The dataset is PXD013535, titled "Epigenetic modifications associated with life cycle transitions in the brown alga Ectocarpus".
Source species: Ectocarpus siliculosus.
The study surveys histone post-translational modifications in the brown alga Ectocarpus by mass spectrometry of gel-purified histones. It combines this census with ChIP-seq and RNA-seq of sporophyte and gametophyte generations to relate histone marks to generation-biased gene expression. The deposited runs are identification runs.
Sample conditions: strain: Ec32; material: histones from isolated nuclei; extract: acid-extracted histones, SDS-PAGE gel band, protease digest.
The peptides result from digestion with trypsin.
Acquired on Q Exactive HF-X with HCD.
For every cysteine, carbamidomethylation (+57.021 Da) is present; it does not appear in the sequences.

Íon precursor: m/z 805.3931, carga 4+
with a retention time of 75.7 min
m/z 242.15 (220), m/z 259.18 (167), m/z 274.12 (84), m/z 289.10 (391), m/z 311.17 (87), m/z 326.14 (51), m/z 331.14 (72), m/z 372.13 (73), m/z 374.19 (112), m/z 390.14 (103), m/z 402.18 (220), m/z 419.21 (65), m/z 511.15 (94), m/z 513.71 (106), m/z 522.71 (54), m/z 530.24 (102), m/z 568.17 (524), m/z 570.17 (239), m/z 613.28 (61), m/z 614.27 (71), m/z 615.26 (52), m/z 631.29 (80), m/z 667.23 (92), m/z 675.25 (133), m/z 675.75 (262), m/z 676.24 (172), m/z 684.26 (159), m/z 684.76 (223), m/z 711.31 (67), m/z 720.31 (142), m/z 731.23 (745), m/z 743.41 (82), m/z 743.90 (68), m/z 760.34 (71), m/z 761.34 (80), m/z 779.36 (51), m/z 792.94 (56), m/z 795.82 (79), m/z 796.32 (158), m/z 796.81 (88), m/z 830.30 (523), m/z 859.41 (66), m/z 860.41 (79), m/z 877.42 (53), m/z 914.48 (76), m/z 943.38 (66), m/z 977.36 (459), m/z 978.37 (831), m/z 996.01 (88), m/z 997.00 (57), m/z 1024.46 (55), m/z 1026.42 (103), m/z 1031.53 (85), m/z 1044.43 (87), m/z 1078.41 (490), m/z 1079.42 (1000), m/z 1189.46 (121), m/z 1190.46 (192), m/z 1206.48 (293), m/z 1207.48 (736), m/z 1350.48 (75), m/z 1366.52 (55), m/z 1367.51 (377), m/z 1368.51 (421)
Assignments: 513.71 (b(9)-H2O++); 522.71 (b(9)++); 667.23 (b(6)+); 792.94 (y(14)++); 830.30 (b(7)+); 914.48 (y(16)++); 943.38 (b(8)+); 996.01 (y(17)++); 1026.42 (b(9)-H2O+); 1031.53 (y(18)++); 1044.43 (b(9)+)
Candidate sequences:
#1 PHDDSDYLTIAYNEVYNNVNHGIIASKR (prob. 0.90)
PTMs: none; Protein's organism: Ectocarpus siliculosus; Measured neutral mass: 3217.543 Da; Peptide ends: one end was not made by the enzyme; Order not shown by the fragments: P1-D6, N13-E14, V15-R28